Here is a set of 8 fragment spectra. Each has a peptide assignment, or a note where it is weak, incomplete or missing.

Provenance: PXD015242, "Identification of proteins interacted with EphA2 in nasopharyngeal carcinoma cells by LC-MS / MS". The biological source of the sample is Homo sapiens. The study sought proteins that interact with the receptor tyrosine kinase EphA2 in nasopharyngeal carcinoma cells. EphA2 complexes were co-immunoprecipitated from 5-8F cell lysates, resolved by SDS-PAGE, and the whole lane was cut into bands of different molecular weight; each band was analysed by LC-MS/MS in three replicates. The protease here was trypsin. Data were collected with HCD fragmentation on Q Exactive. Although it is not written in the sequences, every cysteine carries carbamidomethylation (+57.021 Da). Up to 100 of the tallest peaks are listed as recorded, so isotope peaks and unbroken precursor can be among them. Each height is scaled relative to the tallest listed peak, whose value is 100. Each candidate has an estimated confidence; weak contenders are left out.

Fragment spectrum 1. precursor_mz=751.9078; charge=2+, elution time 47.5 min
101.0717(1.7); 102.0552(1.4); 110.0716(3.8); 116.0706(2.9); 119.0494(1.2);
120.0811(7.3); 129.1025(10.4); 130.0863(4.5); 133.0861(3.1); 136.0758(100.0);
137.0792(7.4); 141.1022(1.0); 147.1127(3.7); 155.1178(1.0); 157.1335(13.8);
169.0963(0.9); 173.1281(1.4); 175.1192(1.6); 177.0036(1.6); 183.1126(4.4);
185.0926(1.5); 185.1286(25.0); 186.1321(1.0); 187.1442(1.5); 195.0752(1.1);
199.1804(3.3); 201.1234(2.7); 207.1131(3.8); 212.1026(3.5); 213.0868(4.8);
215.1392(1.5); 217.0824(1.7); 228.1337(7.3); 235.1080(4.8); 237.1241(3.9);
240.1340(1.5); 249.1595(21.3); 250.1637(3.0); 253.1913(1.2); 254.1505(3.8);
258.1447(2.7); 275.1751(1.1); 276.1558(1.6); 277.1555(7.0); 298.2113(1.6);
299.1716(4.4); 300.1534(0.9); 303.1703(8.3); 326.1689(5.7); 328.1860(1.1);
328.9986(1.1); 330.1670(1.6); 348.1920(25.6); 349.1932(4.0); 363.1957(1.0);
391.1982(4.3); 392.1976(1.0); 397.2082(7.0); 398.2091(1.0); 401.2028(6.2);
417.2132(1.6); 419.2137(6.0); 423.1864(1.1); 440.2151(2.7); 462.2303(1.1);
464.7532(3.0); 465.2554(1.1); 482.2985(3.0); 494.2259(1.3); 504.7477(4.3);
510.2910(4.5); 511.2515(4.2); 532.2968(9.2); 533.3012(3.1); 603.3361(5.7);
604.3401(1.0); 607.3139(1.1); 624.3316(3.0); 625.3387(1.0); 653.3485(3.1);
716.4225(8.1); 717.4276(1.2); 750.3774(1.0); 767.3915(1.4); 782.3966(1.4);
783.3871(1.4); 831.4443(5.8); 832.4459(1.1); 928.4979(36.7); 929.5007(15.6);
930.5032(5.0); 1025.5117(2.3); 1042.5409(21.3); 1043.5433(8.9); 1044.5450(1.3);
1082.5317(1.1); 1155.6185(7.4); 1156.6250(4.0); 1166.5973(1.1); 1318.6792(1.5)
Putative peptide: LAYINPDLALE[Methyl]EK
Confidence in the match: 90%
Chemical formula: C69H111N15O22; Calculated mass: 1501.8028 Da; Precursor error: -1.2 ppm; Share of listed intensity explained: 82%; Taxon: Homo sapiens
Annotated peaks:
147.1127	y1
276.1558	y2
419.2137	y3
532.2968	y4
603.3361	y5
716.4225	y6
831.4443	y7
928.4979	y8
464.7532	y8++
1042.5409	y9
1155.6185	y10
1318.6792	y11
185.1286	b2
348.1920	b3
129.1025	y1-H2O
130.0863	y1-NH3
258.1447	y2-H2O
401.2028	y3-H2O
1025.5117	y9-NH3
157.1335	a2
185.0926	int(PD-CO)
207.1131	int(AY-CO)
212.1026	int(NP)
213.0868	int(PD)
228.1337	int(IN)
235.1080	int(AY)
249.1595	int(YI-CO)
277.1555	int(YI)
298.2113	int(LAL)
300.1534	int(DLA)
326.1689	int(PDL)
328.1860	int(ALE[Methyl])
391.1982	int(YIN)
397.2082	int(PDLA)
440.2151	int(INPD)
510.2910	int(PDLAL)
653.3485	int(PDLALE[Methyl])
102.0552	immonium E
136.0758	immonium Y
137.0792	immonium Y isotope
186.1321	b2 isotope
250.1637	int(YI-CO) isotope
349.1932	b3 isotope
392.1976	int(YIN) isotope
398.2091	int(PDLA) isotope
465.2554	y8++ isotope
533.3012	y4 isotope
604.3401	y5 isotope
717.4276	y6 isotope
832.4459	y7 isotope
929.5007	y8 isotope
930.5032	y8 2nd isotope
1043.5433	y9 isotope
1044.5450	y9 2nd isotope
1156.6250	y10 isotope

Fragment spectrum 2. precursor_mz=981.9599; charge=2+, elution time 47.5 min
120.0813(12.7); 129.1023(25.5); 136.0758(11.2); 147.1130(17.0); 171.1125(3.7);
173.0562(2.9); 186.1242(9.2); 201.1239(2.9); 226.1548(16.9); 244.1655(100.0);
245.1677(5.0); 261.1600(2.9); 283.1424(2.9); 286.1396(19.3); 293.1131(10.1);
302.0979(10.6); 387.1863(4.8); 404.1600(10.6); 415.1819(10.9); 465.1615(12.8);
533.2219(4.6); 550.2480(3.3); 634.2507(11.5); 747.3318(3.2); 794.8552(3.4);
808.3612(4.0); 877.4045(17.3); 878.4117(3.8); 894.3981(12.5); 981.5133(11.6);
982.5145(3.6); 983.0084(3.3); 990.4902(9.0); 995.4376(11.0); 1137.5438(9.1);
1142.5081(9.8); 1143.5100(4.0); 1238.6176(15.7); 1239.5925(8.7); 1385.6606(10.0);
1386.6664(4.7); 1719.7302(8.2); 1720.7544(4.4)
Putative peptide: no reliable match

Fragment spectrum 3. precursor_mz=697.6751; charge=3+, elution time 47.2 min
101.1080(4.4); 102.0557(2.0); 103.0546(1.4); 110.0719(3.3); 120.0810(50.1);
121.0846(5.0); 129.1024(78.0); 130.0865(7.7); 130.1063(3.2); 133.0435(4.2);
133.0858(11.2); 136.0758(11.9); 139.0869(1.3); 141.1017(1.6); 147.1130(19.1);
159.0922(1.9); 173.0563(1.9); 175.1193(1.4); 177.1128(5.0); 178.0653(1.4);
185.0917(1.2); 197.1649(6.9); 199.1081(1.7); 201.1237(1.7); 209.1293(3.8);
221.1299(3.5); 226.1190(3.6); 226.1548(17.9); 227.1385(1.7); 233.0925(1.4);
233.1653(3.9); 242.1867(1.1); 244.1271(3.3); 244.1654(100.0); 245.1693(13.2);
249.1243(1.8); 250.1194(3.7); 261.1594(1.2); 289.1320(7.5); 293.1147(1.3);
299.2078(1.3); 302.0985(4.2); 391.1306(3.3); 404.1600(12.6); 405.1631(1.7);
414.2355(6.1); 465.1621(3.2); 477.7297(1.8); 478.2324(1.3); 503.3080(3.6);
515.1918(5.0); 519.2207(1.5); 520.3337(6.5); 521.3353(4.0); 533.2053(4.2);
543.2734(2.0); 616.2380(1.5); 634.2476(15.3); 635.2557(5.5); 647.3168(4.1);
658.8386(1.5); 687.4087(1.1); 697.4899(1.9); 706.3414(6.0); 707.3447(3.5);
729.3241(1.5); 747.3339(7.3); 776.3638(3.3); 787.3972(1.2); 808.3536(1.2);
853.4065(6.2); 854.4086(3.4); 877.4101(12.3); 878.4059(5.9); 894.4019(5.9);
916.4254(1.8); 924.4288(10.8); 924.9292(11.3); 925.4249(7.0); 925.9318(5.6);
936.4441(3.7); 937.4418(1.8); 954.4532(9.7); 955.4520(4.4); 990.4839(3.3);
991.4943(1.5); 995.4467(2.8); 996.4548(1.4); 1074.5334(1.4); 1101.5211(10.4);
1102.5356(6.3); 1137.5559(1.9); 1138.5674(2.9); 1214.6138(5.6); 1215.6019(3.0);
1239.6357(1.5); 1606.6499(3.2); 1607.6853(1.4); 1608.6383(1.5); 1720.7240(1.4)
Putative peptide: unidentified

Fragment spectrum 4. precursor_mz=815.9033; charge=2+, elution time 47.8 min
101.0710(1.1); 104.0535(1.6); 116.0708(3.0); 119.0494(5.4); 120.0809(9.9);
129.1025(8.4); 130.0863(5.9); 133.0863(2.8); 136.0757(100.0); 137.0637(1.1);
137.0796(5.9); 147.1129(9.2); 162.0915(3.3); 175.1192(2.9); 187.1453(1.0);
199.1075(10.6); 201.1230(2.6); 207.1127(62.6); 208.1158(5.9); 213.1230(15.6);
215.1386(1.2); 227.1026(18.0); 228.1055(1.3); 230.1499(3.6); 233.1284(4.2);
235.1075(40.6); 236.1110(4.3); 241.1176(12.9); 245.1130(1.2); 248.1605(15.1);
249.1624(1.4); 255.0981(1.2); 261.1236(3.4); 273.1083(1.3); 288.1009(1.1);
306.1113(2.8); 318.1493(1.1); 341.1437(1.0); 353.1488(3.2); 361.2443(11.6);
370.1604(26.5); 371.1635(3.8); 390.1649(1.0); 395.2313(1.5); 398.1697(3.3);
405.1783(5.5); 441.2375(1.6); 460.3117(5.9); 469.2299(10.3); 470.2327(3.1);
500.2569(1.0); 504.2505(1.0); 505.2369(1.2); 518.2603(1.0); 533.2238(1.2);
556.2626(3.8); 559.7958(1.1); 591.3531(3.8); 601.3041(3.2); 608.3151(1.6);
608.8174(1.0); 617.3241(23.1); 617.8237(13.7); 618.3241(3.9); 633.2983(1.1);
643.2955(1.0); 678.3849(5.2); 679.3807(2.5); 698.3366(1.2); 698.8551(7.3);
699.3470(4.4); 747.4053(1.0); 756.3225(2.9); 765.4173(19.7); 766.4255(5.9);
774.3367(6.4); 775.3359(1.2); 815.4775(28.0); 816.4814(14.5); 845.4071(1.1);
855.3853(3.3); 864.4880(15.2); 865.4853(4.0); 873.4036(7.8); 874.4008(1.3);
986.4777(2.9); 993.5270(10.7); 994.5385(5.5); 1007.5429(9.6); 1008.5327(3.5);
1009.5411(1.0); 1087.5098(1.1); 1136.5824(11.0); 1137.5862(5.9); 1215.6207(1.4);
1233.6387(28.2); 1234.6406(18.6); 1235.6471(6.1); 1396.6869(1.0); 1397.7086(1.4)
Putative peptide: SFYPEE[Methyl]VSSMVLTK
Confidence in the match: 45%
Could also be: SFYPE[Methyl]EVSSMVLTK (45%)
Taxon: Homo sapiens
Annotated peaks (best match):
147.1129	y1
248.1605	y2
361.2443	y3
460.3117	y4
591.3531	y5
678.3849	y6
765.4173	y7
864.4880	y8
1007.5429	y9
1136.5824	y10
1233.6387	y11
617.3241	y11++
698.8551	y12++
235.1075	b2
398.1697	b3
129.1025	y1-H2O
130.0863	y1-NH3
230.1499	y2-H2O
747.4053	y7-H2O
559.7958	y10-H2O++
1215.6207	y11-H2O
608.3151	y11-H2O++
207.1127	a2
187.1453	int(LT-CO)
199.1075	int(PE-CO)
215.1386	int(LT)
227.1026	int(PE)
233.1284	int(YP-CO)
245.1130	int(EE[Methyl]-CO)
255.0981	int(EE[Methyl]-H2O)
261.1236	int(YP)
273.1083	int(EE[Methyl])
288.1009	int(SSM-H2O)
306.1113	int(SSM)
318.1493	int(SMV)
370.1604	int(PEE[Methyl])
390.1649	int(YPE)
405.1783	int(VSSM)
469.2299	int(PEE[Methyl]V)
533.2238	int(YPEE[Methyl])
556.2626	int(PEE[Methyl]VS)
643.2955	int(PEE[Methyl]VSS)
104.0535	immonium M
120.0809	immonium F
136.0757	immonium Y
137.0796	immonium Y isotope
208.1158	a2 isotope
228.1055	int(PE) isotope
236.1110	b2 isotope
249.1624	y2 isotope
371.1635	int(PEE[Methyl]) isotope
470.2327	int(PEE[Methyl]V) isotope
608.8174	y11-H2O++ isotope
617.8237	y11++ isotope
618.3241	y11++ 2nd isotope
766.4255	y7 isotope
865.4853	y8 isotope
1137.5862	y10 isotope
1234.6406	y11 isotope
1235.6471	y11 2nd isotope

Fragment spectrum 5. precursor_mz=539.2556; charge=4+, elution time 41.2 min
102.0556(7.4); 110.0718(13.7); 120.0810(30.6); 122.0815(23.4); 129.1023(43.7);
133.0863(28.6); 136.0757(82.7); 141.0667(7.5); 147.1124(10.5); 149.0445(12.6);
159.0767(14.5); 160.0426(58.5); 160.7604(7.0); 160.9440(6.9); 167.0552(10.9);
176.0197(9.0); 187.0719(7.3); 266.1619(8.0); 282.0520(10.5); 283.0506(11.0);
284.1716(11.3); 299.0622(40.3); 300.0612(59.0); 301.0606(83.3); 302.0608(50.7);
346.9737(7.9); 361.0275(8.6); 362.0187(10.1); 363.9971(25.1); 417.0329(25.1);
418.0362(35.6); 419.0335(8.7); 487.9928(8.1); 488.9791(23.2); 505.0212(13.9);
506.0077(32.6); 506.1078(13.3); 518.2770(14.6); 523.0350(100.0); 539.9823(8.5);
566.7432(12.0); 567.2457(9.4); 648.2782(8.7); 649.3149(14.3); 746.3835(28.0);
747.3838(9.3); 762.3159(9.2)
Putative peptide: unknown

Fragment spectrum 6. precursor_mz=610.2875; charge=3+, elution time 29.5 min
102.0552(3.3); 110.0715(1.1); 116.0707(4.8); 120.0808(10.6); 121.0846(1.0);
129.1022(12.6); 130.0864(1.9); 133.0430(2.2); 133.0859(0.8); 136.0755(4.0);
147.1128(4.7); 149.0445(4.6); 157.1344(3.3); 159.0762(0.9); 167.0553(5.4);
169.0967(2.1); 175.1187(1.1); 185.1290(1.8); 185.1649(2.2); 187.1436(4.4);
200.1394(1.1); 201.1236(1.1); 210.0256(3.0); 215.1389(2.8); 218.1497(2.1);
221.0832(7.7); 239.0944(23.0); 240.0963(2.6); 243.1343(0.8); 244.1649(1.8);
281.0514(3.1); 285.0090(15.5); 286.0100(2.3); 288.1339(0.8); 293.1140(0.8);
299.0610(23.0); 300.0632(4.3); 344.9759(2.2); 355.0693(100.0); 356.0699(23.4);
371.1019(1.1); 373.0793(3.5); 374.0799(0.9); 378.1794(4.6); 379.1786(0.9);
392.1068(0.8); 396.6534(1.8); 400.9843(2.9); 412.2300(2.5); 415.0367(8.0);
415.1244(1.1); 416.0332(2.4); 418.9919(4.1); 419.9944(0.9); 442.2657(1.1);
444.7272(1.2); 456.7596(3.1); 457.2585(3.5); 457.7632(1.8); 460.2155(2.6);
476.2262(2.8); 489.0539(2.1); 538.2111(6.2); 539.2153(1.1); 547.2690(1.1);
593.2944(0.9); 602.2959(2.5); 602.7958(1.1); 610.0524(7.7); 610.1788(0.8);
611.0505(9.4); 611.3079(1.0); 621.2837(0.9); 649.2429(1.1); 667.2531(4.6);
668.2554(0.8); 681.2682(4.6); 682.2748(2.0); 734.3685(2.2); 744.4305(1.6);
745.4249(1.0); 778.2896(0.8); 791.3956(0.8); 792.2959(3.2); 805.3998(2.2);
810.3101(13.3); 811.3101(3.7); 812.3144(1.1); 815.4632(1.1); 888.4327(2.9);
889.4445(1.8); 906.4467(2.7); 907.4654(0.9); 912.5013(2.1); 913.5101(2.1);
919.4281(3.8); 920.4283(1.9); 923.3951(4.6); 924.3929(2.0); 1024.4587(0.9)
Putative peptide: LAKEYEATLE[Methyl]ECCAK
Confidence in the match: 80%
Could also be: LAKEYEATLEE[Methyl]CCAK (10%)
Taxon: Bos taurus
Annotated peaks (best match):
147.1128	y1
218.1497	y2
378.1794	y3
538.2111	y4
667.2531	y5
810.3101	y6
923.3951	y7
185.1290	b2
442.2657	b4
734.3685	b6
129.1022	y1-H2O
130.0864	y1-NH3
200.1394	y2-H2O
201.1236	y2-NH3
649.2429	y5-H2O
792.2959	y6-H2O
396.6534	y6-H2O++
444.7272	b8-H2O++
157.1344	a2
102.0552	immonium E
133.0430	immonium C(cam)
136.0755	immonium Y
539.2153	y4 isotope
668.2554	y5 isotope
811.3101	y6 isotope
812.3144	y6 2nd isotope
924.3929	y7 isotope

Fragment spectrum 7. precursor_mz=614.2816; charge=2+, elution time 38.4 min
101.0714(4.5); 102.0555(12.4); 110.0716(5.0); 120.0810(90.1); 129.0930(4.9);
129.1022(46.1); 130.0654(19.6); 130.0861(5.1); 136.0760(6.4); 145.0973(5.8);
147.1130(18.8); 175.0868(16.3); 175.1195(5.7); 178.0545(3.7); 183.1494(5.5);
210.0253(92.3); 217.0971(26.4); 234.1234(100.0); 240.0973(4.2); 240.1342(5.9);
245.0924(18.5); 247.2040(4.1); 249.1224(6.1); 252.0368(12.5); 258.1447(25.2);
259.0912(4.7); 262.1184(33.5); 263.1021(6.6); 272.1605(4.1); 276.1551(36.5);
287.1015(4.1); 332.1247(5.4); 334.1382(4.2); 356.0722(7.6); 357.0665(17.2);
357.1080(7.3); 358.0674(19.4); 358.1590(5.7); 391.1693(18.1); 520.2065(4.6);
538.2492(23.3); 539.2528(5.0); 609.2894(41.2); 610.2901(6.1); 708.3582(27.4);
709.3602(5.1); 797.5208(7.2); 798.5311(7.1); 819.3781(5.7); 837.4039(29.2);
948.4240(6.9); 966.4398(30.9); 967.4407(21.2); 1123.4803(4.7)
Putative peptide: unidentified

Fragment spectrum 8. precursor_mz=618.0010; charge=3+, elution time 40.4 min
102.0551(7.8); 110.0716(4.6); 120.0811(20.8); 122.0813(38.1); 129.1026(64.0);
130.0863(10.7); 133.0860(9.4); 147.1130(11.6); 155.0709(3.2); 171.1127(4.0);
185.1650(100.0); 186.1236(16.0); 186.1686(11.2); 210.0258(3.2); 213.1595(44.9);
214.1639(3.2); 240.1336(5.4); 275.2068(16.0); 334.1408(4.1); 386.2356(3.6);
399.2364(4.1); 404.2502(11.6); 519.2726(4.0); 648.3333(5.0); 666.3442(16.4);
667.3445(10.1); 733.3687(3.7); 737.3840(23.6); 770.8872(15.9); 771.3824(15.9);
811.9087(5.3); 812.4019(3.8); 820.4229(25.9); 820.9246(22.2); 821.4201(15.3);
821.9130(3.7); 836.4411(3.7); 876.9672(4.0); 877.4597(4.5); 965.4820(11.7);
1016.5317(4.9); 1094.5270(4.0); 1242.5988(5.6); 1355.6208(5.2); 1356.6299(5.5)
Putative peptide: no peptide assigned